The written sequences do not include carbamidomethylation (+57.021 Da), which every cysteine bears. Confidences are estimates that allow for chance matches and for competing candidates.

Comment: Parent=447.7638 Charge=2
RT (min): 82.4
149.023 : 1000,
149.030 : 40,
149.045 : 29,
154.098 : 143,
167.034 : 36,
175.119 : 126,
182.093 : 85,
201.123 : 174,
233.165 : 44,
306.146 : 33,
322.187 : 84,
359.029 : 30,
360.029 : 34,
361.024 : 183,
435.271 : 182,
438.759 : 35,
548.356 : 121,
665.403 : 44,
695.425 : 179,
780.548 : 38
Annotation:
175.119	y1 +R
322.187	y2 +F
435.271	y3 +L
548.356	y4 +I
695.425	y5 +F
182.093	b2-H2O
438.759	parent-H2O++
Top candidate: QAFILFR
Estimated probability: 0.99
Other contenders: -
PTMs: none
Formula: C44H67N11O9
Calculated monoisotopic mass: 893.5123 Da
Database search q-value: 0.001
From protein: Carboxypeptidase (KK1_007398, A0A151U5Z9)
Protein positions: 440-446
Measured neutral mass: 893.513 Da

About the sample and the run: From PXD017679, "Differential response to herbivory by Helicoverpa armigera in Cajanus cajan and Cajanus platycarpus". This sample is of Cajanus cajan origin. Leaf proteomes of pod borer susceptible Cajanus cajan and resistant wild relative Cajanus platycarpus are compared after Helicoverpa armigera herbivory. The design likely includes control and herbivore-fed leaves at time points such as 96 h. Experimental condition: material: leaf. Cleavage enzyme: trypsin. The instrument in this experiment was Q Exactive HF.